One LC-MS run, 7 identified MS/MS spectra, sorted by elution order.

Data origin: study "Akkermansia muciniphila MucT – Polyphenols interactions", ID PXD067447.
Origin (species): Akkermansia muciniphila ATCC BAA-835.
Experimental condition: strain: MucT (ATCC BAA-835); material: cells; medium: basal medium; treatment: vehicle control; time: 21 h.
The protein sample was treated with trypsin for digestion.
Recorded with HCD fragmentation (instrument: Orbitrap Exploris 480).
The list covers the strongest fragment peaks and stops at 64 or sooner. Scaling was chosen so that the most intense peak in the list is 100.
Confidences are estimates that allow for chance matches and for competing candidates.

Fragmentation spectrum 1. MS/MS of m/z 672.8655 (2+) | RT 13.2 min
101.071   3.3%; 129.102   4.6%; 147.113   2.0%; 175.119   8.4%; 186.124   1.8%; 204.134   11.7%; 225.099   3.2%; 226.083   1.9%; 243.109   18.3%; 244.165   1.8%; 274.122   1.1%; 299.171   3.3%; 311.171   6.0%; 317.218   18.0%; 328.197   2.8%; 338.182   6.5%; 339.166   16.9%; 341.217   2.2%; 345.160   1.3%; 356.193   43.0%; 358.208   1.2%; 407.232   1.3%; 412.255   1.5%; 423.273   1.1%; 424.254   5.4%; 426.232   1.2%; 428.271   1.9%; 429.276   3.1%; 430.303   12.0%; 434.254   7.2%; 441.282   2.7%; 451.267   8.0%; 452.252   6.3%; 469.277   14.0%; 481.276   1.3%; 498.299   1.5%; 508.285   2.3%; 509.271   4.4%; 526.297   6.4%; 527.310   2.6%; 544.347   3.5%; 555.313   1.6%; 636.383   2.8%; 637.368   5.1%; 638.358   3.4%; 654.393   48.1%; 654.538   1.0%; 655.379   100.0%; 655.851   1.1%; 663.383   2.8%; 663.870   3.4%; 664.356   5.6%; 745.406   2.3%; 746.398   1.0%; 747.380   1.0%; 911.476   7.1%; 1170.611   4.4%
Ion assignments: y1+ = 175.119, y3+ = 434.254, y6+ = 745.406, b3+ = 274.122, b4+ = 345.160, b9+ = 911.476, b11+ = 1170.611, precursor-NH3++ = 664.356
Putative peptide: ACVAVRPVDMKR
P(correct): 90%
Modifications: none | Precursor error: -0.1 ppm | Cleavages seen: 5 of 11 | Source protein: Alpha-2-macroglobulin domain protein (Amuc_1565, B2ULJ9)

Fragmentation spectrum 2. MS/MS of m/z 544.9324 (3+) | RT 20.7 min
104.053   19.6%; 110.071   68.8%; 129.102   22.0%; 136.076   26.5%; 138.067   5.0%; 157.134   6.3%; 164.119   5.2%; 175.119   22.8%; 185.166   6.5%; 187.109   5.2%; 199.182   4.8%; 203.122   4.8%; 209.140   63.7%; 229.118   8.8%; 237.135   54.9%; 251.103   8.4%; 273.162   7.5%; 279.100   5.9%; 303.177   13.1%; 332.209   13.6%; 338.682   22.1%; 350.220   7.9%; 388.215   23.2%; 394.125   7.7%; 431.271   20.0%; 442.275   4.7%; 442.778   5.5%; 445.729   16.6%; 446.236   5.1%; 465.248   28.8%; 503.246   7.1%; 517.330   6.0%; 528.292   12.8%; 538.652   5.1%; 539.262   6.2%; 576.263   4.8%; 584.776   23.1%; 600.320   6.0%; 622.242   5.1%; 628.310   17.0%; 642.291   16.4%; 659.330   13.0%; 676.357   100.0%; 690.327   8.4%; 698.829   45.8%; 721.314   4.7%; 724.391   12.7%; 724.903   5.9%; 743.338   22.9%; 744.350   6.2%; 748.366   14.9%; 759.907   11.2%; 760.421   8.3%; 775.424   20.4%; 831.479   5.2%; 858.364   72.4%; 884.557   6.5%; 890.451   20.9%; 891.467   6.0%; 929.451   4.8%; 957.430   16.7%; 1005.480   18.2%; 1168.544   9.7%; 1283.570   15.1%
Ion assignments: y1+ = 175.119, y2+ = 303.177, y3+ = 431.271, y4++ = 273.162, y5+ = 676.357, y5++ = 338.682, y6+ = 775.424, y6++ = 388.215, y7+ = 890.451, y7++ = 445.729, y8+ = 1005.480, y8++ = 503.246, y9+ = 1168.544, y9++ = 584.776, y10+ = 1283.570, y10++ = 642.291, y11++ = 698.829, y12++ = 748.366, b2+ = 237.135, b3+ = 350.220, b4+ = 465.248, b5+ = 628.310, b6+ = 743.338, b7+ = 858.364, b8+ = 957.430, y4-NH3+ = 528.292, y5-NH3+ = 659.330, y9-NH3++ = 576.263, b3-H2O+ = 332.209, a2+ = 209.140, precursor-NH3+++ = 539.262, internal LD = 229.118, internal DY-CO = 251.103, internal DY = 279.100, internal DYD = 394.125, imm. M = 104.053, imm. H = 110.071, imm. Y = 136.076
Putative peptide: HVLDYDDVMNKQR
P(correct): 99%
Modifications: none | Precursor error: +1.7 ppm | Cleavages seen: 12 of 12 | Source protein: Protein translocase subunit SecA (secA, B2UPV6)

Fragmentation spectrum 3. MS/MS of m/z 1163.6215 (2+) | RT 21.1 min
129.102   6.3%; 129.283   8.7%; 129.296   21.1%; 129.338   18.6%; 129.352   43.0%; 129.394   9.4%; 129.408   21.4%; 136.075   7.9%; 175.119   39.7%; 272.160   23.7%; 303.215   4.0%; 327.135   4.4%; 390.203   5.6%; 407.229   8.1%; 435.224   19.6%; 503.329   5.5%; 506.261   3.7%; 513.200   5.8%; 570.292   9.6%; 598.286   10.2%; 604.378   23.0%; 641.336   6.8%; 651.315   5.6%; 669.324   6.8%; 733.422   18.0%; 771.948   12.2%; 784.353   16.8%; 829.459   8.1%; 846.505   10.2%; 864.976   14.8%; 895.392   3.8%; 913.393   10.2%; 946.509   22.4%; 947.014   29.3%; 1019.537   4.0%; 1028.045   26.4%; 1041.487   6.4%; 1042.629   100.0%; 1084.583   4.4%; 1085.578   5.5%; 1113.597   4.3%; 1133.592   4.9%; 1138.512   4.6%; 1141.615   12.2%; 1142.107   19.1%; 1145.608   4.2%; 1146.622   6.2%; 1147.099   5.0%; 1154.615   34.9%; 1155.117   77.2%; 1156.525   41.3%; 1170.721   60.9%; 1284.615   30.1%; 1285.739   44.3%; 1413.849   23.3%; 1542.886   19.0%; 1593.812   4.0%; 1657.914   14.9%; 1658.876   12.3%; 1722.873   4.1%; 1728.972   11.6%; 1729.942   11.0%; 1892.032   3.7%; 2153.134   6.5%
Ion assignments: y1+ = 175.119, y2+ = 303.215, y4+ = 503.329, y5+ = 604.378, y6+ = 733.422, y7+ = 846.505, y9+ = 1042.629, y10+ = 1170.721, y11+ = 1285.739, y12+ = 1413.849, y13+ = 1542.886, y13++ = 771.948, y14+ = 1657.914, y14++ = 829.459, y15++ = 864.976, y16+ = 1892.032, y16++ = 946.509, y17++ = 1028.045, y18++ = 1084.583, b3+ = 272.160, b4+ = 435.224, b5+ = 598.286, b6+ = 669.324, b7+ = 784.353, b8+ = 913.393, b9+ = 1041.487, b10+ = 1156.525, b11+ = 1284.615, b14+ = 1593.812, b15+ = 1722.873, y17-NH3++ = 1019.537, b6-H2O+ = 651.315, b8-H2O+ = 895.392, b10-H2O+ = 1138.512, a4+ = 407.229, a5+ = 570.292, precursor-H2O++ = 1154.615, precursor-NH3++ = 1155.117, internal YY = 327.135, internal YYAD = 513.200, imm. Y = 136.075, y16++ isotope = 947.014
Putative peptide: TGIYYADEKDKPVIETSLKR
P(correct): 99%
Modifications: none | Precursor error: +2.9 ppm | Cleavages seen: 16 of 19 | Source protein: Multifunctional fusion protein (msrB, B2UQK3)

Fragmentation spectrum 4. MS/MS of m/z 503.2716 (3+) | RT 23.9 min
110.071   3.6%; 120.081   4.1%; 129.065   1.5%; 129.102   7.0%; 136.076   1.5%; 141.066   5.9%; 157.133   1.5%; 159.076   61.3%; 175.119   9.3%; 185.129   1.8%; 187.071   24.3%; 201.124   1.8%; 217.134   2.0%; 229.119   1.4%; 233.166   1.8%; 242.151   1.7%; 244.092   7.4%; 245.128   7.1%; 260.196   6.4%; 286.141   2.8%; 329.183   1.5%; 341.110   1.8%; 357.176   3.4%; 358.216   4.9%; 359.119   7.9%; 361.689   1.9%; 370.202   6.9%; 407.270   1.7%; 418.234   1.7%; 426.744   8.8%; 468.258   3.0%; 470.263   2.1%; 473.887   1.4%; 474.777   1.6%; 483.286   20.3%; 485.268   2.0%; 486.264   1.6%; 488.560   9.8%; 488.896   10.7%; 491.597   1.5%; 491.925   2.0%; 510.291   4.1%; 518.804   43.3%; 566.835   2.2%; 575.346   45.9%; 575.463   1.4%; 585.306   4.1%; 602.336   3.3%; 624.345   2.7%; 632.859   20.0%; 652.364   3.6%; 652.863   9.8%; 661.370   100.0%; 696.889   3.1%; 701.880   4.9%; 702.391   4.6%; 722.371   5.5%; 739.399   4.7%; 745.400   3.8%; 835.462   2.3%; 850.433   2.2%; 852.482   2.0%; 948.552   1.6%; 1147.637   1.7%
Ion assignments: y1+ = 175.119, y5+ = 602.336, y6+ = 739.399, y6++ = 370.202, y7+ = 852.482, y7++ = 426.744, y8++ = 483.286, y9++ = 518.804, y10++ = 575.346, y11++ = 632.859, y12++ = 661.370, y13++ = 696.889, b2+ = 187.071, b3+ = 244.092, b4+ = 359.119, y5-NH3+ = 585.306, y6-NH3+ = 722.371, y6-NH3++ = 361.689, y7-NH3++ = 418.234, y8-NH3++ = 474.777, y9-NH3++ = 510.291, y10-NH3++ = 566.835, y11-NH3++ = 624.345, y12-H2O++ = 652.364, y12-NH3++ = 652.863, b4-H2O+ = 341.110, a2+ = 159.076, internal AG = 129.065, internal LA-CO = 157.133, internal LA = 185.129, internal DL-CO = 201.124, internal DL = 229.119, internal GDL = 286.141, internal AGDL = 357.176, imm. H = 110.071
Putative peptide: DAGDLALLHAARER
P(correct): 99%
Modifications: none | Precursor error: +1.8 ppm | Cleavages seen: 10 of 13 | Source protein: Cytochrome B561 (Amuc_2130, B2UPR1)

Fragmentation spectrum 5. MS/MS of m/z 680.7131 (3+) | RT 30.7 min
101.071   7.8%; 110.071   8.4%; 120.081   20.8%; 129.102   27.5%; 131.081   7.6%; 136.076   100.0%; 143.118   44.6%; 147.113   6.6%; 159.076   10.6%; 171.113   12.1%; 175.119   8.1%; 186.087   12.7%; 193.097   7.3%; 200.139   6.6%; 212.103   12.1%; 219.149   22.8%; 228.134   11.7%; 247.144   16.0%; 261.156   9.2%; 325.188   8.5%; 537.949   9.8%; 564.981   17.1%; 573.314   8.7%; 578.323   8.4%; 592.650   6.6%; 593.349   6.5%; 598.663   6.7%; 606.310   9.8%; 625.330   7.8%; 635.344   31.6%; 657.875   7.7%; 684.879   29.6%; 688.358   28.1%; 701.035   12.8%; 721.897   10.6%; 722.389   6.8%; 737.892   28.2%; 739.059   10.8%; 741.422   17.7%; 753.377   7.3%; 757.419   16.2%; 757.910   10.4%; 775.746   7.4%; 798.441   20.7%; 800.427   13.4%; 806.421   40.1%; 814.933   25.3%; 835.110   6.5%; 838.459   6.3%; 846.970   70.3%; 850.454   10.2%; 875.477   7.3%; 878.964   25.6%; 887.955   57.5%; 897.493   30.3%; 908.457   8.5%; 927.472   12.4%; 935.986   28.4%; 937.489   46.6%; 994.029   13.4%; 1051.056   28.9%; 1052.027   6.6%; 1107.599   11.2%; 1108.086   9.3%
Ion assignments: y1+ = 175.119, y10++ = 578.323, y11++ = 635.344, y12++ = 684.879, y13++ = 741.422, y14++ = 798.441, y15++ = 846.970, y15+++ = 564.981, y16++ = 897.493, y16+++ = 598.663, b2+ = 247.144, y15-NH3++ = 838.459, a2+ = 219.149, internal PNL = 325.188, imm. Q = 101.071, imm. F = 120.081
Putative peptide: FVTPNLVNGNQLPARPFR
P(correct): 90%
Modifications: none | Precursor error: +5.4 ppm | Cleavages seen: 8 of 17 | Source protein: Sialate O-acetylesterase domain-containing protein (Amuc_0454, B2UNI0)

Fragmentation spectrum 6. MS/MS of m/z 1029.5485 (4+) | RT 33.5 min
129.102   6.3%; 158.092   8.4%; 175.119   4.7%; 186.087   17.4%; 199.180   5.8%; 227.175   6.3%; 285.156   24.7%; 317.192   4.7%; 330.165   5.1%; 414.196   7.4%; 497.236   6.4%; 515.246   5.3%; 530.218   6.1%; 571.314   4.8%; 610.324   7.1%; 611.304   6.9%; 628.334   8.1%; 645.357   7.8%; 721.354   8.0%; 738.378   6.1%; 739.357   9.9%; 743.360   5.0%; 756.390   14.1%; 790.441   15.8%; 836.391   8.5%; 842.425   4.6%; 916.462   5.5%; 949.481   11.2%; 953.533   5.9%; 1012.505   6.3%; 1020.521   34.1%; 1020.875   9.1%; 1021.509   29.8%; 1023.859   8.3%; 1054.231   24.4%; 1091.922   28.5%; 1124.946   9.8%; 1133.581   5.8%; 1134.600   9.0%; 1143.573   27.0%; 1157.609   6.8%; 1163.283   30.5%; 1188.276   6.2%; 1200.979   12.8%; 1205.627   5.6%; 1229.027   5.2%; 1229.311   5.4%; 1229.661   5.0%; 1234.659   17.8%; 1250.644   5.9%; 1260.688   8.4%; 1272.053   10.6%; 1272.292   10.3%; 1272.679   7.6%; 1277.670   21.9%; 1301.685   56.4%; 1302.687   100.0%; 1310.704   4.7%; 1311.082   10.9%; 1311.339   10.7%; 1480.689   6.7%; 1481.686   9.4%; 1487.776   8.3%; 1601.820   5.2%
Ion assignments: y14++ = 790.441, y30+++ = 1054.231, y31+++ = 1091.922, y32+++ = 1124.946, y33+++ = 1163.283, y34+++ = 1200.979, y35+++ = 1234.659, y36+++ = 1277.670, y37+++ = 1310.704, b2+ = 186.087, b3+ = 285.156, b4+ = 414.196, b5+ = 515.246, b6+ = 628.334, b7+ = 743.360, b8+ = 842.425, b11+ = 1143.573, y1-H2O+ = 129.102, b5-H2O+ = 497.236, b6-H2O+ = 610.324, b6-NH3+ = 611.304, a2+ = 158.092, internal VET = 330.165
Putative peptide: NAVETLDVITSDVTGIHATGRKAADGRDVYHIHIISAAK
P(correct): 90%
Modifications: none | Precursor error: +2.2 ppm | Cleavages seen: 10 of 38 | Source protein: Uncharacterized protein (Amuc_0513, B2UNY1)
Apparently also in the isolation window: IITENGQPALALDEQFAAR, 2+, precursor 1029.03. Ions: y1+ = 175.119, b2+ = 227.175, y3+ = 317.192, b7+ = 756.390, y7+ = 836.391, y12+ = 1301.685

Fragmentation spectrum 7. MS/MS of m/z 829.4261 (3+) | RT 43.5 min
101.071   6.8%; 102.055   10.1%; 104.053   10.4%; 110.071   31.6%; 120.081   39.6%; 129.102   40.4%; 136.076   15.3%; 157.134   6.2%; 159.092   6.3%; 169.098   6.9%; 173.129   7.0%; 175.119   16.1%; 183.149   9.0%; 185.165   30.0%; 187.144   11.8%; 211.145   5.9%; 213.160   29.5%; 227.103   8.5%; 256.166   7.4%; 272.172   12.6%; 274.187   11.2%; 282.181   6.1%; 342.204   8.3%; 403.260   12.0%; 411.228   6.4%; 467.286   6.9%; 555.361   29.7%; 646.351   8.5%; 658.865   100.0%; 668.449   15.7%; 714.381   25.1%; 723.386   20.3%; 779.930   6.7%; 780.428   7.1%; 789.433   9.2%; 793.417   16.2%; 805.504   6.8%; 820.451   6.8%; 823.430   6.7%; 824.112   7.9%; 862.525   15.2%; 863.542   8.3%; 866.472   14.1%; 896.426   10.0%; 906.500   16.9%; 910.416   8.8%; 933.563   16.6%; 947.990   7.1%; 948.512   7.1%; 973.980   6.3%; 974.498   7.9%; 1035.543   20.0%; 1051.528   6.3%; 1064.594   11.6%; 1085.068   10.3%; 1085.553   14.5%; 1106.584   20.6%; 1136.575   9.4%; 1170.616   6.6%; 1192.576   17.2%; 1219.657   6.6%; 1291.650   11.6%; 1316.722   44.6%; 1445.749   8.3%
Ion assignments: y1+ = 175.119, y2+ = 272.172, y5+ = 555.361, y6+ = 668.449, y7+ = 805.504, y7++ = 403.260, y8+ = 862.525, y9+ = 933.563, y9++ = 467.286, y10+ = 1064.594, precursor-H2O+++ = 823.430, imm. Q = 101.071, imm. E = 102.055, imm. M = 104.053, imm. H = 110.071, imm. F = 120.081
Putative peptide: FGIGEQEREAASFMAGHLGLIPR
P(correct): 90%
Modifications: none | Precursor error: +1.1 ppm | Cleavages seen: 8 of 22 | Source protein: Deoxyguanosinetriphosphate triphosphohydrolase (Amuc_1847, B2UN51)